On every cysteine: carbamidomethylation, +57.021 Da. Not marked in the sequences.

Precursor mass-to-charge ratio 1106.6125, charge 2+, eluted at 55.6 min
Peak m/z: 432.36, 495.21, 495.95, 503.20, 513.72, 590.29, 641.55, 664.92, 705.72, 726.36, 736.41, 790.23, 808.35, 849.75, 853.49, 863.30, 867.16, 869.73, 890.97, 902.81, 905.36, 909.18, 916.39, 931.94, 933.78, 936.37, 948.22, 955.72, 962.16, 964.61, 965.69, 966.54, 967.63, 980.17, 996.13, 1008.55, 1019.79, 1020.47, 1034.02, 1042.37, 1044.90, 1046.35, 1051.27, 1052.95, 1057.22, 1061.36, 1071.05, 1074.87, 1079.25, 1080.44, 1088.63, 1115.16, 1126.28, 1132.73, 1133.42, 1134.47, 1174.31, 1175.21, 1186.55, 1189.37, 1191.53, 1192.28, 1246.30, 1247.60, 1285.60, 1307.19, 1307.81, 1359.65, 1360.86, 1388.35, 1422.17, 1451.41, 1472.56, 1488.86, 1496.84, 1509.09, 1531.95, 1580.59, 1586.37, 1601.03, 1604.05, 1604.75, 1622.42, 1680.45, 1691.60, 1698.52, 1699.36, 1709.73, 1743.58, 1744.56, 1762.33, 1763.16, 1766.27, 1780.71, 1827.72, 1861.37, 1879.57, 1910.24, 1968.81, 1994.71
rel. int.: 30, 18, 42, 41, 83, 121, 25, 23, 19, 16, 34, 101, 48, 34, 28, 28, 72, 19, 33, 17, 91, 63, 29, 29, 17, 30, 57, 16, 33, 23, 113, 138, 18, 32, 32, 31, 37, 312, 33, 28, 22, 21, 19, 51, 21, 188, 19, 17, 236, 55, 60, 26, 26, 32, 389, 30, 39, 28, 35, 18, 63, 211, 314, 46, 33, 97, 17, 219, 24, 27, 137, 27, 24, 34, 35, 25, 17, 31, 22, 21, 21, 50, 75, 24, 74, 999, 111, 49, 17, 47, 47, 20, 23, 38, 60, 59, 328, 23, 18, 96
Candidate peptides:
- ALVTEPELLILDDSLSAVDAK 0.99
Modifications: none
Chemical formula: C98H166N22O35
Theoretical neutral mass: 2211.1886 Da
Explained intensity: 64%
Order not shown by the fragments: A1-T4, P6-E7, S14-L15, A20-K21
Fragment matches: 503.20 is y5 | 590.29 is y6 | 790.23 is y8 | 905.36 is y9 | 1020.47 is y10 | 1133.42 is y11 | 1246.30 is y12 | 1359.65 is y13 | 1472.56 is y14 | 1698.52 is y16 | 849.75 is y16(2+) | 1827.72 is y17 | 966.54 is b9 | 1079.25 is b10 | 1192.28 is b11 | 1709.73 is b16 | 1780.71 is b17 | 1879.57 is b18 | 1994.71 is b19 | 495.95 is b5-H2O | 948.22 is b9-H2O | 1061.36 is b10-H2O | 1604.75 is b15-H2O | 1691.60 is b16-H2O | 967.63 is b9 M+1 | 1080.44 is b10 M+1 | 1134.47 is y11 M+1 | 1699.36 is y16 M+1

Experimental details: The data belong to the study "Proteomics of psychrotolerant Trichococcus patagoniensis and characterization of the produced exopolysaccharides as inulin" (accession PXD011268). The sample originates from Trichococcus patagoniensis. The sample: strain: DSM 18806T; material: cells; treatment: growth at 0 °C; extract: French press lysate, in-gel tryptic digest; fraction: gel slice b. Digestion of the proteins employed trypsin. Instrument = LTQ Orbitrap; fragmentation = CID. Low-resolution MS/MS; allow 0.5 m/z on fragment masses.